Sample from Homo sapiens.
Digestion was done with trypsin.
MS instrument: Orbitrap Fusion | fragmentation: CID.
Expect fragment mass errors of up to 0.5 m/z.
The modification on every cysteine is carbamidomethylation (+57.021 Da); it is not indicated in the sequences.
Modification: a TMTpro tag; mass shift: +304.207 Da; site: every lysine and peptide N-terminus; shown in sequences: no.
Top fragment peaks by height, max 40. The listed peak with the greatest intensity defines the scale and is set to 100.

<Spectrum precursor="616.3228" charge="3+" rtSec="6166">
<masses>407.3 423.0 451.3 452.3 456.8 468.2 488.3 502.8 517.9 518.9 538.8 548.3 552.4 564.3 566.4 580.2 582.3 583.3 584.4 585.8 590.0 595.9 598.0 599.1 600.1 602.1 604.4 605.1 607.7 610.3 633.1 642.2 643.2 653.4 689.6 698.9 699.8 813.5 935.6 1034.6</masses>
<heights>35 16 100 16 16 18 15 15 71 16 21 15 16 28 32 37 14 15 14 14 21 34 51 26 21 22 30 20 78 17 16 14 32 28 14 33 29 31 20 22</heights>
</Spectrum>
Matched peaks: 451.3 is y1 +K | 566.4 is y2 +D | 653.4 is y3 +S | 813.5 is y4 +C | 407.3 is y4^2 | 456.8 is y5^2 +V | 935.6 is b5 | 468.2 is b5^2 | 1034.6 is b6 +V | 517.9 is b6^2 | 598.0 is b7^2 +C | 698.9 is b9^2 +SD | 548.3 is y2-H2O | 610.3 is p-H2O^3 | 452.3 is y1 iso1
Call: IEECVVCSDK [near certain]
Calculated monoisotopic mass: 1845.9462 Da
Backbone bonds with an ion: 5 of 9
Observed mass: 1845.947 Da
Residues whose order the peaks leave open: I1-V5